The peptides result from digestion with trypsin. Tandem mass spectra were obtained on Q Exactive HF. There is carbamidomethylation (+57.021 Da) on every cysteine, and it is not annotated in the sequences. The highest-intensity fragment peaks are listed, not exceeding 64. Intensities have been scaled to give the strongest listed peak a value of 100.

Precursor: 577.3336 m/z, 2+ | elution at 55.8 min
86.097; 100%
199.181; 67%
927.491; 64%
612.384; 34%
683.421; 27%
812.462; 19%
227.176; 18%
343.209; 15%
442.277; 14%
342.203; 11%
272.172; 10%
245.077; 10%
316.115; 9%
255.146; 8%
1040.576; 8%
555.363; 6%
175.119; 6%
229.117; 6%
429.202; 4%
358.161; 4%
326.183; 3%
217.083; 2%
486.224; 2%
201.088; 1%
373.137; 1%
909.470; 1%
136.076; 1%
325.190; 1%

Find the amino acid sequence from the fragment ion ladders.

The precursor at m/z 577.3336, charge 2+, has a neutral mass of 1152.653 Da.

Reading from the C-terminal end, the y series starts at water plus a proton (19.018):
y1 175.119: +156.101 = R
y2 272.172: +97.053 = P
y3 343.209: +71.037 = A
y4 442.277: +99.068 = V
y5 555.363: +113.086 = L/I
y6 612.384: +57.021 = G
y7 683.421: +71.037 = A
y8 812.462: +129.041 = E
y9 927.491: +115.029 = D
y10 1040.576: +113.085 = L/I
Spacing between the final y ion and MH+: 113.08 = L/I

The b ladder begins at 1.007 (a proton) and is read from the N-terminus:
b2 227.176: +226.169 = tentatively L/I + L/I
b3 342.203: +115.027 = D

The matching sequence is LLDEAGLVAPR, which has a calculated mass of 1152.650 Da. The masses do not tell L from I, so that choice is not read from the ladders.

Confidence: confident, 99%
What each peak is: 86.097 = immonium L/I, 175.119 = y1, 199.181 = a2, 201.088 = internal EA, 217.083 = internal DE-CO, 227.176 = b2, 229.117 = internal LD, 245.077 = internal DE, 255.146 = y2-NH3, 272.172 = y2, 316.115 = internal DEA, 326.183 = y3-NH3, 342.203 = b3, 343.209 = y3, 358.161 = internal LDE, 373.137 = internal DEAG, 429.202 = internal LDEA, 442.277 = y4, 555.363 = y5, 612.384 = y6, 683.421 = y7, 812.462 = y8, 927.491 = y9, 1040.576 = y10